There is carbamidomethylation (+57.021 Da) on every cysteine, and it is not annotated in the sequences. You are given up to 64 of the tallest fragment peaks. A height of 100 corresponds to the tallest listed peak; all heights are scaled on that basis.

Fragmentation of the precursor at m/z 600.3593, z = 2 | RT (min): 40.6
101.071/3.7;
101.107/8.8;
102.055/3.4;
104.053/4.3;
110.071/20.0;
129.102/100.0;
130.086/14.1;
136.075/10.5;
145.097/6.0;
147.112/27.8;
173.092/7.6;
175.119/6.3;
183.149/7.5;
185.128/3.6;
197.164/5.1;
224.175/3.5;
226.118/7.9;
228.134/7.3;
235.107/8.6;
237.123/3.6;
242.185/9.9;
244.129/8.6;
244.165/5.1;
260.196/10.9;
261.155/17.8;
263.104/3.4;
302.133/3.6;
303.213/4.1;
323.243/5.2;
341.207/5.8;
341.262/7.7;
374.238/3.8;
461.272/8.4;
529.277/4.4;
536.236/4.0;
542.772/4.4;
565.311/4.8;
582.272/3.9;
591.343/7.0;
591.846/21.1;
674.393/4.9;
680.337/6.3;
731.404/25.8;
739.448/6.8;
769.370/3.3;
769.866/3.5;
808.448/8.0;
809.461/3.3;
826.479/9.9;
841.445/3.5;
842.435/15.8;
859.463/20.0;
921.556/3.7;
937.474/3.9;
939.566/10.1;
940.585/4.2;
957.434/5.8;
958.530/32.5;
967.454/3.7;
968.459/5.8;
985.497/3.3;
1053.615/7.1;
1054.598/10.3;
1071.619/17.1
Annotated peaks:
147.112	y1+ +K
261.155	y2+ +N
374.238	y3+ +L
461.272	y4+ +S
674.393	y7+ +GGV
731.404	y8+ +G
859.463	y9+ +Q
958.530	y10+ +V
1071.619	y11+ +L
242.185	b2+ +KL
739.448	b8+
826.479	b9+ +S
939.566	b10+ +L
1053.615	b11+ +N
129.102	y1-H2O+
130.086	y1-NH3+
244.129	y2-NH3+
841.445	y9-H2O+
842.435	y9-NH3+
1054.598	y11-NH3+
224.175	b2-H2O+
323.243	b3-H2O+
809.461	b9-NH3+
921.556	b10-H2O+
101.107	a1+
591.846	p-NH3++
228.134	int VQ
101.071	Q immonium
Assignment: KLVQGGGVSLNK - 0.99
Mods: none
Elemental formula: C52H94N16O16
Calculated mass: 1198.7034 Da
Precursor error: +0.6 ppm
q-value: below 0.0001
Neutral mass: 1198.704 Da
Order taken from the database: G6-V8

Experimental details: The protease used was trypsin. Fragmentation by HCD; spectra measured on Orbitrap Exploris 480.